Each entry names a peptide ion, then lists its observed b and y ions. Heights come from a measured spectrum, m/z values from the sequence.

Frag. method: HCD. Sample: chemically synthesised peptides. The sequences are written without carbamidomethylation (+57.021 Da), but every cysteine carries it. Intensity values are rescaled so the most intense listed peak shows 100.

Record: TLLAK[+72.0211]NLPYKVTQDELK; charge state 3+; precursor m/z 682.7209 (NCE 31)
147.113 [5] [y1]
215.139 [100] [b2]
260.197 [4] [y2]
328.223 [3] [b3]
399.260 [1] [b4]
504.266 [1] [y4]
610.830 [4] [y10^2]
632.325 [1] [y5]
667.372 [1] [y11^2]
713.419 [1] [b6]
724.393 [1] [y12^2]
733.373 [3] [y6]
824.451 [8] [y13^2]
832.441 [5] [y7]
859.970 [9] [y14^2]
916.512 [13] [y15^2]
950.525 [1] [b16^2]
960.536 [1] [y8]
973.054 [1] [y16^2]
1123.599 [1] [y9]
1220.652 [8] [y10]
1333.736 [1] [y11]
1447.779 [1] [y12]

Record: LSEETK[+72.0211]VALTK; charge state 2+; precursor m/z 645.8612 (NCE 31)
147.113 [85] [y1]
201.123 [100] [b2]
248.160 [99] [y2]
330.166 [16] [b3]
361.245 [51] [y3]
366.237 [18] [y6^2]
416.761 [16] [y7^2]
432.282 [99] [y4]
459.209 [6] [b4]
481.282 [2] [y8^2]
522.285 [2] [b9^2]
531.350 [61] [y5]
545.803 [6] [y9^2]
560.256 [16] [b5]
572.808 [4] [b10^2]
589.319 [24] [y10^2]
731.466 [62] [y6]
832.514 [88] [y7]
859.441 [1] [b7]
930.478 [4] [b8]
961.556 [72] [y8]
1090.599 [83] [y9]
1144.610 [2] [b10]
1177.631 [76] [y10]

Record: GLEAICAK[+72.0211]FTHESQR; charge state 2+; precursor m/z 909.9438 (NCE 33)
171.113 [79] [b2]
175.119 [48] [y1]
300.155 [81] [b3]
303.178 [9] [y2]
371.193 [90] [b4]
390.210 [34] [y3]
484.277 [9] [b5]
519.252 [35] [y4]
552.775 [8] [y8^2]
588.294 [12] [y9^2]
656.311 [51] [y5]
757.359 [74] [y6]
904.427 [100] [y7]
1104.543 [65] [y8]
1175.580 [88] [y9]

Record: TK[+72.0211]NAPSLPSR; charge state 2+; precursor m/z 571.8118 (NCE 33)
175.119 [7] [y1]
262.151 [1] [y2]
280.164 [1] [y5^2]
302.171 [38] [b2]
328.690 [2] [y6^2]
359.204 [20] [y3]
364.208 [1] [y7^2]
392.714 [1] [b7^2]
416.214 [23] [b3]
441.240 [1] [b8^2]
472.288 [3] [y4]
487.251 [12] [b4]
521.288 [1] [y9^2]
559.320 [6] [y5]
656.373 [88] [y6]
727.410 [30] [y7]
784.420 [1] [b7]
841.453 [100] [y8]
1041.569 [2] [y9]

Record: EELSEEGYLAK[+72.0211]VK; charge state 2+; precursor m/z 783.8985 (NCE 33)
147.113 [14] [y1]
246.181 [17] [y2]
259.092 [100] [b2]
372.177 [9] [b3]
446.297 [41] [y3]
459.209 [7] [b4]
517.334 [53] [y4]
588.251 [2] [b5]
630.419 [34] [y5]
793.482 [17] [y6]
850.503 [66] [y7]
979.546 [54] [y8]
1108.589 [35] [y9]
1195.620 [68] [y10]
1308.705 [17] [y11]

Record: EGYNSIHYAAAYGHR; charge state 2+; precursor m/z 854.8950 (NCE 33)
175.119 [30] [y1]
187.071 [7] [b2]
312.178 [4] [y2]
350.135 [5] [b3]
369.199 [8] [y3]
523.252 [15] [y9^2]
532.263 [16] [y4]
551.210 [6] [b5]
603.300 [7] [y5]
674.337 [24] [y6]
745.374 [58] [y7]
801.353 [12] [b7]
908.437 [85] [y8]
964.416 [6] [b8]
1045.496 [100] [y9]
1158.580 [16] [y10]
1245.612 [8] [y11]
1359.655 [7] [y12]

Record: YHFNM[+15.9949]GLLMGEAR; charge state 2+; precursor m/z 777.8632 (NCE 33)
175.119 [11] [y1]
246.156 [19] [y2]
301.130 [100] [b2]
432.220 [8] [y4]
448.198 [30] [b3]
562.241 [3] [b4]
563.261 [11] [y5]
627.802 [1] [y11^2]
676.345 [12] [y6]
696.332 [15] [y12^2]
709.276 [2] [b5]
789.429 [4] [y7]
846.450 [21] [y8]
879.382 [2] [b7]
992.466 [1] [b8]
993.486 [7] [y9]
1107.529 [18] [y10]
1254.597 [29] [y11]

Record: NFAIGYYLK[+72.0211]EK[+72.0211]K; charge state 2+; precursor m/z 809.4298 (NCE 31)
147.113 [13] [y1]
262.119 [99] [b2]
333.156 [100] [b3]
347.229 [16] [y2]
446.240 [3] [b4]
476.271 [15] [y3]
503.261 [3] [b5]
558.303 [2] [y7^2]
643.356 [5] [y9^2]
666.325 [2] [b6]
676.388 [17] [y4]
752.408 [1] [y11^2]
789.472 [9] [y5]
829.388 [1] [b7]
942.472 [1] [b8]
952.535 [15] [y6]
1115.598 [7] [y7]
1142.588 [1] [b9]
1172.620 [49] [y8]
1285.704 [17] [y9]
1356.741 [14] [y10]

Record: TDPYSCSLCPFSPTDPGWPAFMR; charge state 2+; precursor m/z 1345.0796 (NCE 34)
175.119 [19] [y1]
314.135 [4] [b3]
621.318 [31] [y5]
924.377 [3] [b8]
961.471 [100] [y8]
1274.599 [9] [y11]
1605.752 [11] [y14]

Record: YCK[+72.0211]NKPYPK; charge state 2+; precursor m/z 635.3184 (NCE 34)
147.113 [17] [y1]
244.166 [100] [y2]
407.229 [9] [y3]
473.771 [6] [y7^2]
504.282 [33] [y4]
513.739 [7] [b7^2]
632.377 [11] [y5]
746.420 [26] [y6]
946.536 [52] [y7]
1026.471 [5] [b7]

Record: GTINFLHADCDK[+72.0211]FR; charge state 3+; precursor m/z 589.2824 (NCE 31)
159.076 [83] [b2]
175.119 [100] [y1]
319.169 [6] [y4^2]
322.187 [37] [y2]
386.203 [40] [b4]
522.303 [43] [y3]
533.272 [14] [b5]
560.746 [49] [y8^2]
617.288 [13] [y9^2]
637.330 [48] [y4]
690.822 [3] [y10^2]
747.843 [12] [y11^2]
797.361 [16] [y5]
804.385 [11] [y12^2]
854.909 [16] [y13^2]
1129.510 [2] [b10]

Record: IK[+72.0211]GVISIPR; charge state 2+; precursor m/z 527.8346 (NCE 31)
175.119 [17] [y1]
236.648 [2] [y4^2]
272.172 [18] [y2]
314.207 [30] [b2]
371.229 [17] [b3]
371.235 [17] [y7^2]
385.256 [5] [y3]
470.297 [5] [b4]
471.293 [10] [y8^2]
472.288 [24] [y4]
583.381 [2] [b5]
585.372 [34] [y5]
670.413 [1] [b6]
684.440 [8] [y6]
741.462 [100] [y7]
941.578 [17] [y8]

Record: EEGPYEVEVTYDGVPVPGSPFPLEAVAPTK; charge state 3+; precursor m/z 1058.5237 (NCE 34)
147.113 [44] [y1]
259.092 [26] [b2]
345.213 [42] [y3]
416.250 [24] [y4]
576.230 [15] [b5]
705.273 [17] [b6]
705.885 [52] [y14^2]
804.341 [22] [b7]
925.535 [100] [y9]
933.384 [21] [b8]
1169.656 [63] [y11]
1299.671 [17] [y25^2]
1313.710 [29] [y13]
1410.763 [98] [y14]
1606.884 [28] [y16]

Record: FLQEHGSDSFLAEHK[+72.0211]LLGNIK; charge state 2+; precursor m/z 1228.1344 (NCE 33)
389.218 [49] [b3]
431.261 [100] [y4]
544.345 [54] [y5]
655.320 [68] [b5]
657.429 [82] [y6]
857.545 [73] [y7]
914.400 [47] [b8]
956.465 [50] [b16^2]
1148.501 [58] [b10]
1261.585 [55] [b11]
1332.622 [55] [b12]
1800.949 [70] [y16]